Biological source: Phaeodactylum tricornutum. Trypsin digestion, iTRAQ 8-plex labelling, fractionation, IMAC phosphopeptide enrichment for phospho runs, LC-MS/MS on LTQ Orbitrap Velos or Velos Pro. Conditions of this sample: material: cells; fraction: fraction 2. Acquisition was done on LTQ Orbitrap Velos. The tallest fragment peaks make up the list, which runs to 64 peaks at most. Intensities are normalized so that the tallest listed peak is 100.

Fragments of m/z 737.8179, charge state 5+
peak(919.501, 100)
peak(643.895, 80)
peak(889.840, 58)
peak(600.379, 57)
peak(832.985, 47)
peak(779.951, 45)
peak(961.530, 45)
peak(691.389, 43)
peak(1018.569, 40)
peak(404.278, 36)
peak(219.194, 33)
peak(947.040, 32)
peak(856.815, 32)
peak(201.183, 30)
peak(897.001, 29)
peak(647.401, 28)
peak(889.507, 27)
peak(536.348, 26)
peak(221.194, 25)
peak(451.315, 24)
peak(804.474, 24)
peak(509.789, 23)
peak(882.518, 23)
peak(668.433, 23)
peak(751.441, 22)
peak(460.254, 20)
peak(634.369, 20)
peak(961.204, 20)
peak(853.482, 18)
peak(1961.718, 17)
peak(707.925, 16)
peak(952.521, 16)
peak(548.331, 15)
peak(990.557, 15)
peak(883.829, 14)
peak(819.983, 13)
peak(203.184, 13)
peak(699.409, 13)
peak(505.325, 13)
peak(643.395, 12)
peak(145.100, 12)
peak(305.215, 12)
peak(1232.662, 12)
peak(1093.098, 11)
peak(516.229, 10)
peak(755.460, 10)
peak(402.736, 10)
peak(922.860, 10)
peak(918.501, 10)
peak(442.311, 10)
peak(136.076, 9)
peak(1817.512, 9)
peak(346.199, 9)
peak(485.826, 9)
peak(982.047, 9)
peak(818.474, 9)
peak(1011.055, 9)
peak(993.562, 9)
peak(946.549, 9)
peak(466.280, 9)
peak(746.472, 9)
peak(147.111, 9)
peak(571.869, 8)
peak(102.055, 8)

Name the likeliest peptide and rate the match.
1) [iTRAQ8plex]-VTEGLDVVDK[iTRAQ8plex]VESFGSQSGATSK[iTRAQ8plex]K[iTRAQ8plex] [almost certain]

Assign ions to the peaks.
[(102.06, "Imm-E"), (305.22, "whole tag"), (404.28, "b(1)"), (442.31, "y(2)^2"), (451.32, "y(1)"), (485.83, "y(3)^2"), (505.33, "b(2)"), (536.35, "y(4)^2"), (548.33, "internal DK[iTRAQ8plex]"), (571.87, "y(5)^2"), (600.38, "y(6)^2"), (634.37, "b(3)"), (643.90, "y(7)^2"), (647.40, "internal VDK[iTRAQ8plex]"), (691.39, "b(4)"), (699.41, "y(8)-NH3^2"), (707.93, "y(8)^2"), (746.47, "internal VVDK[iTRAQ8plex]"), (751.44, "y(9)^2"), (779.95, "y(10)^2"), (804.47, "b(5)"), (818.47, "y(15)^3"), (832.99, "b(10)^2"), (853.48, "y(11)^2"), (856.82, "y(16)^3"), (882.52, "b(11)^2"), (889.84, "y(17)^3"), (897.00, "y(12)^2"), (919.50, "b(6)"), (922.86, "y(18)^3"), (947.04, "b(12)^2"), (952.52, "y(13)-H2O^2"), (961.20, "y(19)^3"), (961.53, "y(13)^2"), (982.05, "b(13)-NH3^2"), (990.56, "b(13)^2"), (1011.06, "y(14)^2"), (1018.57, "b(7)"), (1232.66, "b(9)")]

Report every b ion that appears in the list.
b1, b2, b3, b4, b5, b6, b7, b9, b10, b11, b12 and b13.

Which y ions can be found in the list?
y1, y2, y3, y4, y5, y6, y7, y8, y9, y10, y11, y12, y13, y14, y15, y16, y17, y18 and y19.

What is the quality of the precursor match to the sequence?
Calculated m/z: 737.8204; error: -3.4 ppm.

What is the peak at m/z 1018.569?
mz=1018.569; ion=b(7); description=the first 7 residues (VTEGLDV), charge 1+